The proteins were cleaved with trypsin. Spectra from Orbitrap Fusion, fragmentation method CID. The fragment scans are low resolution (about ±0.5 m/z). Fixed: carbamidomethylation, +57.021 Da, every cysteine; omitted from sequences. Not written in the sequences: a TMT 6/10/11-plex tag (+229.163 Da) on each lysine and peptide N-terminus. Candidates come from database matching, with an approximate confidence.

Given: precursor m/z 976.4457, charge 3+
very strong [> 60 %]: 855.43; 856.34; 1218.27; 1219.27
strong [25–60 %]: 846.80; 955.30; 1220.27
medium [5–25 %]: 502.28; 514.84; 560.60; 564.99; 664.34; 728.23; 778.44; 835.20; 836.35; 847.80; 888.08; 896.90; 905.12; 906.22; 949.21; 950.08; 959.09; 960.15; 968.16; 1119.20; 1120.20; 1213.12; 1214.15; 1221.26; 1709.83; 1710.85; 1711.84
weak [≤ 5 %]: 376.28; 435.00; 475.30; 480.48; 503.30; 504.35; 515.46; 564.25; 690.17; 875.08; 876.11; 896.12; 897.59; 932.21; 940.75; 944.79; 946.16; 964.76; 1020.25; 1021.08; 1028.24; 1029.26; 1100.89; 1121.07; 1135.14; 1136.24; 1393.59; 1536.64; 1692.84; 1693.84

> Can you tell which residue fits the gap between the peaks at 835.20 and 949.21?
It works out to 114.01, which fits asparagine (N) (residue mass 114.04).

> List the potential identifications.
SGGAPECACVPGYQEDANGNCQK, almost certain, 99%

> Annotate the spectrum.
b6 728.23 | y5 835.20 | y5 M+1 836.35 | y13-17^2+ or y13-18^2+ 846.80 | y13^2+ 855.43 | b7 888.08 | b15^2+ 896.90 | y14^2+ 905.12 | y6-17 932.21 | y6 949.21 | b8 959.09 | b8 M+1 960.15 | b9 1119.20 | b9 M+1 1120.20 | y19^2+ 1213.12 | b10 1218.27

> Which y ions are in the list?
y5, y6, y13, y14 and y19.

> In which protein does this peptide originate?
Mucin-13 (MUC13, Q9H3R2), residues 383 to 405.

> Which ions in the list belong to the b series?
b6, b7, b8, b9, b10 and b15.